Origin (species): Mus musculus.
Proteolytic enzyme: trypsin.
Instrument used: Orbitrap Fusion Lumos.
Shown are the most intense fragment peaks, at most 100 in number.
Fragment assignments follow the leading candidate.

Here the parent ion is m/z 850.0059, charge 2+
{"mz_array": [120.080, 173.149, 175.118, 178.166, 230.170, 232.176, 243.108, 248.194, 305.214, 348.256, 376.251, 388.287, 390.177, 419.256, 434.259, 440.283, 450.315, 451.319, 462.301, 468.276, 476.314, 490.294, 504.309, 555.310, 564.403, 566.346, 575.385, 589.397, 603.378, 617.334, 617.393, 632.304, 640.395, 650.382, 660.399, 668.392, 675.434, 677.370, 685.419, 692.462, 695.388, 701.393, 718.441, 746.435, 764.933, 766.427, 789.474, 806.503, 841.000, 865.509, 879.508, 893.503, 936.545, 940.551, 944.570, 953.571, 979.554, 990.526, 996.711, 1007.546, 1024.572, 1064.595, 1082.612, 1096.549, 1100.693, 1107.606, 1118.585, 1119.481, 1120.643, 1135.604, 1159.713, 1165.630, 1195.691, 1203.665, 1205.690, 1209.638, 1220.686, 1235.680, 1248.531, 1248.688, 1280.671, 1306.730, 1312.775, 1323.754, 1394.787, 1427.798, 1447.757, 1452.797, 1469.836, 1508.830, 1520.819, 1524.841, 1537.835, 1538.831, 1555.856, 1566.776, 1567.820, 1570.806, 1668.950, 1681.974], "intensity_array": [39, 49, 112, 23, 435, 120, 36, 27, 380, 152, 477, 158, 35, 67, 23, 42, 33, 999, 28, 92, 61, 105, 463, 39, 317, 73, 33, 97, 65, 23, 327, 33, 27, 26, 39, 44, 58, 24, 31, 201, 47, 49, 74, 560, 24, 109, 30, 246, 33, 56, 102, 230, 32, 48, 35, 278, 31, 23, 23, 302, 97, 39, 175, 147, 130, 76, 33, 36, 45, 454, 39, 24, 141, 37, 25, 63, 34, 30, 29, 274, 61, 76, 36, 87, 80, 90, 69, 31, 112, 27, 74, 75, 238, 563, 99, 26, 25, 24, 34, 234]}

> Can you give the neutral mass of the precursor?
1697.997 Da, obtained as 2 × (m/z − 1.00728).

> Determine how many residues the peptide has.
9 amino acid residues.

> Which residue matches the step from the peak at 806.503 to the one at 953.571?
Gap 147.068: phenylalanine (F), residue mass 147.068.

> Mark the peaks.
120.080 imm(F); 243.108 internal NQ; 305.214 tag ion; 348.256 a1; 376.251 b1; 390.177 internal FNQ; 451.319 y1; 476.314 a2; 504.309 b2; 564.403 y2; 589.397 a3; 617.393 b3; 675.434 y3-NH3; 692.462 y3; 718.441 a4; 746.435 b4; 789.474 y4-NH3; 806.503 y4; 841.000 parent-H2O 2+; 865.509 a5; 893.503 b5; 936.545 y5-NH3; 953.571 y5; 979.554 a6; 990.526 b6-NH3; 1007.546 b6; 1064.595 y6-H2O; 1082.612 y6; 1107.606 a7; 1118.585 b7-NH3; 1135.604 b7; 1195.691 y7; 1220.686 a8; 1248.688 b8; 1306.730 y8-NH3; 1323.754 y8

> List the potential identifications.
(tmtpro)-AQLEFNQIK(tmtpro)
Est. probability: 99%

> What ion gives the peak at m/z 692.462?
m/z 692.462 is labelled y3, which refers to the last 3 residues (QIK), charge 1+.

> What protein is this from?
Myosin-6 (Myh6, Q02566), residues 1563 to 1571 (not unique: other genes encoding it, 1).

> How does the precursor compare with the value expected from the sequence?
The computed m/z is 850.0054; the error is therefore +0.6 ppm.

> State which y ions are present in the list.
y1, y2, y3, y4, y5, y6, y7 and y8.